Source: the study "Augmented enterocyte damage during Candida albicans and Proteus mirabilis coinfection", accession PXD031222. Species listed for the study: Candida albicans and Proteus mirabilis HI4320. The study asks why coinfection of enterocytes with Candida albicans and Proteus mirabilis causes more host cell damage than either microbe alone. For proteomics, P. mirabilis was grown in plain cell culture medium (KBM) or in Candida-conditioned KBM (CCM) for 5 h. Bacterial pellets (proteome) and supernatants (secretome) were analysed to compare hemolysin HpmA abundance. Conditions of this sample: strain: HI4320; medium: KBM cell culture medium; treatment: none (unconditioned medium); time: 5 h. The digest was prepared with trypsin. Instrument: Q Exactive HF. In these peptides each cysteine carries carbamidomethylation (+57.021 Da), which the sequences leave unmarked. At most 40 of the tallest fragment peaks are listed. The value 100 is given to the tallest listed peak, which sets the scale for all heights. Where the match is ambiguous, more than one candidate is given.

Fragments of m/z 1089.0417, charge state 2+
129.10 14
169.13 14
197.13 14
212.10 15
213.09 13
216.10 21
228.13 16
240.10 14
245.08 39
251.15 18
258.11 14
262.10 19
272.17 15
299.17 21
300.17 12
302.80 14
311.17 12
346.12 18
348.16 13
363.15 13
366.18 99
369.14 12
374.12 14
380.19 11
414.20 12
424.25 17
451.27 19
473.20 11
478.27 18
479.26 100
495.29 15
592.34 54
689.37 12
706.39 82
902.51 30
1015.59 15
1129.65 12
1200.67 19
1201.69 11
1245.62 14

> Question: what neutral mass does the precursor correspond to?
Computed: 2176.069 Da. Method: (m/z − 1.00728) × 2.

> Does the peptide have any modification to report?
No.

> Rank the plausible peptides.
{"VEHLINPVLNALDEEQTNE": 0.99}

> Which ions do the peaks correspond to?
int(PV-28) 169.13 | int(PV) 197.13 | int(NP) 212.10 | int(TN) 216.10 | int(IN) 228.13 | int(EQ-18) 240.10 | y2-17 245.08 | int(HL) 251.15 | int(EQ) 258.11 | y2 262.10 | int(LNA) 299.17 | int(NPV) 311.17 | y3-17 346.12 | b3-18 348.16 | y3 363.15 | b3 366.18 | int(DEE) 374.12 | int(EHL) 380.19 | int(NALD) 414.20 | int(INPV) 424.25 | a4 451.27 | y4-18 473.20 | b4 479.26 | int(PVLNA) 495.29 | b5 592.34 | b6-17 689.37 | b6 706.39 | b8 902.51 | b9 1015.59 | b10 1129.65 | b11 1200.67

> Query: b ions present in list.
b3, b4, b5, b6, b8, b9, b10 and b11.

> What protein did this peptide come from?
Flagellar motor switch protein FliM (fliM, B4EYM2, Proteus mirabilis), residues 325 to 343.

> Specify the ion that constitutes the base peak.
Assignment for m/z 479.26: b4, i.e. the first 4 residues (VEHL), charge 1+.